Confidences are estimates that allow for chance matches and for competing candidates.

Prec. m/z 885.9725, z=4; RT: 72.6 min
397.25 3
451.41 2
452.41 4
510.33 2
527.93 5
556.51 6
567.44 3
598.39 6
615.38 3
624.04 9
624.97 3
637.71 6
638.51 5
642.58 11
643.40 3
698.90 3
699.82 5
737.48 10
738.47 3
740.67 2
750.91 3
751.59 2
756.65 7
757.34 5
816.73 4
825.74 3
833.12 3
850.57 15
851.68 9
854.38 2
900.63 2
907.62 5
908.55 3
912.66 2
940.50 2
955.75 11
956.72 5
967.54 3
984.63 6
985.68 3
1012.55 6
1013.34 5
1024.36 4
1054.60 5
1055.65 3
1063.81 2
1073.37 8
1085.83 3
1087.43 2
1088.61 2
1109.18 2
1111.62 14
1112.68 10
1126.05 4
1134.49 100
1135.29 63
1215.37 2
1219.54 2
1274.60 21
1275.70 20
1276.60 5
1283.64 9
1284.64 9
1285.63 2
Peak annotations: 1134.49 y17++; 1274.60 b9; 1275.70 b9 isotope; 850.57 b5; 1111.62 b8; 955.75 y14++; 642.58 y8++; 737.48 b4; 1112.68 b8 isotope; 851.68 b5 isotope; 1283.64 y8; 1284.64 y8 isotope; 1073.37 b17++; 598.39 y2; 1054.60 b7; 907.62 b6; 452.41 b1; 1085.83 y16++; 908.55 b6 isotope; 698.90 y9++; 567.44 b2; 738.47 b4 isotope; 1055.65 b7 isotope; 451.41 y1; 940.50 y5
Candidates:
1. (itraq8)-FDGILGM(ox)GYPFISVNNVLPVFDNLM(ox)K(itraq8) (99%)
Chemical formula: C150[13C]14H254N36[15N]2O44S2
Theoretical neutral mass: 3539.8658 Da
Mass error: -1.4 ppm
Bonds covered: 15 of 25

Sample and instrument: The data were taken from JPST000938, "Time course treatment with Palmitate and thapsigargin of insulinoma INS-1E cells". Sample source (organism): Rattus rattus. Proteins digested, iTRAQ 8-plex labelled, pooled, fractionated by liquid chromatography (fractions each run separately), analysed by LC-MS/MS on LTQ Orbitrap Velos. Digest: trypsin. The spectra come from LTQ Orbitrap Velos, and fragmentation was by CID. Fragments were measured at unit resolution, so match them within 0.5 m/z.